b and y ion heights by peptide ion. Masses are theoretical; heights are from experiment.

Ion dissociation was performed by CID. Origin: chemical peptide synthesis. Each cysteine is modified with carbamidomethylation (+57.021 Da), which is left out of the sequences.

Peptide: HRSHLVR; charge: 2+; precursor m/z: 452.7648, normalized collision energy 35
<peaks>
730.411:100 [b6]
175.119:78 [y1]
611.362:76 [y5]
365.709:33 [b6^2+]
294.167:26 [b2]
316.175:24 [b5^2+]
631.342:22 [b5]
387.271:17 [y3]
524.330:17 [y4]
384.235:16 [y6^2+]
274.187:16 [y2]
518.258:15 [b4]
381.199:7 [b3]
306.185:3 [y5^2+]
767.464:2 [y6]
</peaks>

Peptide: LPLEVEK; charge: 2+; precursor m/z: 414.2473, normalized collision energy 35
<peaks>
357.705:100 [y6^2+]
714.403:36 [y6]
617.350:32 [y5]
211.144:8 [b2]
504.266:6 [y4]
681.382:4 [b6]
375.224:3 [y3]
309.179:2 [y5^2+]
552.339:2 [b5]
147.113:2 [y1]
276.155:1 [y2]
453.271:1 [b4]
324.228:1 [b3]
</peaks>

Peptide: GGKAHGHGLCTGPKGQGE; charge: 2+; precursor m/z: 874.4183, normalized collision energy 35
<peaks>
1103.515:100 [y11]
1297.595:66 [y13]
772.381:62 [b16^2+]
645.322:52 [b7]
773.379:51 [y8]
672.331:49 [y7]
1240.574:49 [y12]
679.841:44 [b14^2+]
1133.527:42 [b12]
817.397:41 [y16^2+]
815.427:38 [b9]
975.458:38 [b10]
451.241:30 [b5]
615.793:24 [b13^2+]
508.263:22 [b6]
753.349:21 [y15^2+]
702.343:19 [b8]
615.310:18 [y6]
933.409:18 [y9]
1076.505:17 [b11]
800.892:17 [b17^2+]
845.908:7 [y17^2+]
518.257:7 [y5]
1046.494:7 [y10]
1358.675:7 [b14]
1434.654:7 [y14]
1505.691:6 [y15]
</peaks>

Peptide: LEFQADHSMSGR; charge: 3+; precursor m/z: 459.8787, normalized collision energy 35
<peaks>
632.772:100 [y11^2+]
243.134:93 [b2]
494.717:37 [y9^2+]
430.688:32 [y8^2+]
395.169:8 [y7^2+]
337.656:8 [y6^2+]
390.202:7 [b3]
319.172:6 [y3]
537.245:6 [y5]
450.213:4 [y4]
860.368:3 [y8]
530.232:3 [b9^2+]
518.261:3 [b4]
704.325:2 [b6]
674.304:2 [y6]
589.298:2 [b5]
789.331:2 [y7]
573.748:1 [b10^2+]
269.126:1 [y5^2+]
232.140:1 [y2]
175.119:1 [y1]
841.384:1 [b7]
464.712:1 [b8^2+]
1059.456:1 [b9]
602.259:1 [b11^2+]
160.090:1 [y3^2+]
928.416:1 [b8]
</peaks>

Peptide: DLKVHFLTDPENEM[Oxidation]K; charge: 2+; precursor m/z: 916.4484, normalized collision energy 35
<peaks>
1069.568:100 [b9]
763.329:96 [y6]
858.935:42 [y14^2+]
853.493:26 [b7]
1239.556:17 [y10]
1376.615:16 [y11]
979.404:15 [y8]
1092.488:14 [y9]
802.393:13 [y13^2+]
954.541:13 [b8]
740.409:11 [b6]
878.356:11 [y7]
456.282:10 [b4]
593.341:9 [b5]
1475.683:7 [y12]
1295.663:7 [b11]
537.234:6 [y4]
843.396:6 [b14^2+]
688.811:5 [y11^2+]
738.345:5 [y12^2+]
1538.749:4 [b13]
705.357:4 [b12^2+]
439.682:3 [y7^2+]
357.213:2 [b3]
294.148:2 [y2]
648.335:2 [b11^2+]
427.250:1 [b7^2+]
1409.706:1 [b12]
423.191:1 [y3]
1685.784:1 [b14]
535.287:1 [b9^2+]
490.205:1 [y8^2+]
1166.620:1 [b10]
</peaks>

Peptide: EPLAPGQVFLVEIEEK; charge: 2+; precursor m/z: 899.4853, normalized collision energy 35
<peaks>
694.377:100 [y12^2+]
1387.747:93 [y12]
729.896:24 [y13^2+]
1006.546:24 [y8]
647.325:20 [y5]
1105.614:13 [y9]
746.393:10 [y6]
859.477:7 [y7]
411.224:6 [b4]
518.282:5 [y4]
1290.694:4 [y11]
1458.784:4 [y13]
786.438:4 [y14^2+]
405.198:3 [y3]
1233.672:3 [y10]
1151.646:2 [b11]
792.425:1 [b8]
1393.773:1 [b13]
1280.688:1 [b12]
834.964:1 [y15^2+]
1052.578:1 [b10]
1522.815:1 [b14]
276.155:1 [y2]
693.357:1 [b7]
939.493:1 [b9]
1571.868:1 [y14]
565.298:1 [b6]
508.277:1 [b5]
617.340:1 [y10^2+]
340.187:1 [b3]
1651.858:1 [b15]
503.776:1 [y8^2+]
</peaks>

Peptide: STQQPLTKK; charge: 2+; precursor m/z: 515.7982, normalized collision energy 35
<peaks>
586.392:100 [y5]
489.340:93 [y4]
445.204:75 [b4]
472.282:45 [y8^2+]
421.758:39 [y7^2+]
842.509:26 [y7]
714.451:24 [y6]
376.255:22 [y3]
442.745:16 [b8^2+]
275.208:16 [y2]
884.484:13 [b8]
756.389:12 [b7]
542.257:10 [b5]
189.087:10 [b2]
317.146:8 [b3]
147.113:7 [y1]
293.700:6 [y5^2+]
655.341:5 [b6]
245.173:4 [y4^2+]
</peaks>